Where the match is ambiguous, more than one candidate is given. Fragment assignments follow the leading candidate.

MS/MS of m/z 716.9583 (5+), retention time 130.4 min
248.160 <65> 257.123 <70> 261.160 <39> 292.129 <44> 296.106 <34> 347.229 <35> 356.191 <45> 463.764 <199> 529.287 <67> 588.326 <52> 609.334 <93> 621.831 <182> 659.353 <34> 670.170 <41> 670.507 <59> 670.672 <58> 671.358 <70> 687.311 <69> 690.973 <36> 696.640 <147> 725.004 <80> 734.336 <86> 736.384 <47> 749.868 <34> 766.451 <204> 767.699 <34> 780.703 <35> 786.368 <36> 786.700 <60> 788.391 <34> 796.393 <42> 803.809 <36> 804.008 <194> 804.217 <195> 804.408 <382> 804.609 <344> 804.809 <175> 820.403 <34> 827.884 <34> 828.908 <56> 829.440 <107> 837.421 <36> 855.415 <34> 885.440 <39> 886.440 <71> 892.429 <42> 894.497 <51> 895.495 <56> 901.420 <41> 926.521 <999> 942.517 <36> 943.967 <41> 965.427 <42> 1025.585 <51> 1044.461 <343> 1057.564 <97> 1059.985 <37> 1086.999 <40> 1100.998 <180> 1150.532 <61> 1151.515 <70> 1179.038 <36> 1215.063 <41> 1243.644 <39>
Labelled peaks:
ion	m/z
int. GAQ	257.123
int. VGAQ	356.191
y9++	463.764
y5	588.326
y6	659.353
b20+++	696.640
b21+++	734.336
b23+++	786.368
b23+++ iso1	786.700
b15++	827.884
b16++	901.420
y9	926.521
y10	1025.585
b20++	1044.461
b21++	1100.998
b22++	1150.532
b11	1151.515
b23++	1179.038
First choice: GKGGSMHM[+15.9949]YSVKNNFFGGN[+0.9840]GIVGAQVPIGAGLGWR
Confidence in the match: low, 45%
Not ruled out: GKGGSM[+15.9949]HMYSVKNNFFGGN[+0.9840]GIVGAQVPIGAGLGWR (very low, 35%); other (very low, 20%)
Observed mass: 3579.755 Da

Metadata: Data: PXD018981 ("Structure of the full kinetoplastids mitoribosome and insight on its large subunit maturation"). The study's record names Leishmania tarentolae and Trypanosoma cruzi cruzi. The protein sample was treated with trypsin for digestion. Spectra from Q Exactive.